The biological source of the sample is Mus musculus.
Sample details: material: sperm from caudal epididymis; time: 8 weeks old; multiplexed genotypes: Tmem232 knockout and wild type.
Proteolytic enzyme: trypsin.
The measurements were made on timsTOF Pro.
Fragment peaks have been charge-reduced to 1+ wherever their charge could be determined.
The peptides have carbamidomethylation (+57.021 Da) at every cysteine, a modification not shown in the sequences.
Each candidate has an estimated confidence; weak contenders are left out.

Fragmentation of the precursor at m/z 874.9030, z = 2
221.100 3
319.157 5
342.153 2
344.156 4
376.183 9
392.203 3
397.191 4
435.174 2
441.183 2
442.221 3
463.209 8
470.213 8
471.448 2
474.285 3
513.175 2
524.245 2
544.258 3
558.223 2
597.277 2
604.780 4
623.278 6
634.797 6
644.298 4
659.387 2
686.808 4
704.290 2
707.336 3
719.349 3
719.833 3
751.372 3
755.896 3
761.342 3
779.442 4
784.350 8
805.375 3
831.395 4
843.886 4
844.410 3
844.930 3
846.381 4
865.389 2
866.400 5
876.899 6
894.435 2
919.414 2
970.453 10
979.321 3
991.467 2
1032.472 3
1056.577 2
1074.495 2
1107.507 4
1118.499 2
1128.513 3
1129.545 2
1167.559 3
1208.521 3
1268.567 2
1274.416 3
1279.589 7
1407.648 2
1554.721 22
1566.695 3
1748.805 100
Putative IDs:
* GHFQATHSVYSASGGDK | 0.99
Error: +0.0 ppm; Explained intensity: 63%; From protein: Adam6 protein (Adam6a, Q32NZ3); Residues: 219-235; Taxon: Mus musculus; Observed mass: 1747.791 Da; Stretches of unproven order: S11-A12, G15-K17
Fragment matches: y3 at 319.157, b3 at 342.153, y4 at 376.183, a4 at 442.221, y5 at 463.209, b4 at 470.213, y12++ at 604.780, b12-H2O++ at 634.797, b7-H2O at 761.342, y8 at 784.350, y16++ at 846.381, y9-H2O at 865.389, b8 at 866.400, y10 at 970.453, y11 at 1107.507, b10 at 1128.513, b12-H2O at 1268.567, y13 at 1279.589, y14 at 1407.648, y15 at 1554.721, parent at 1748.805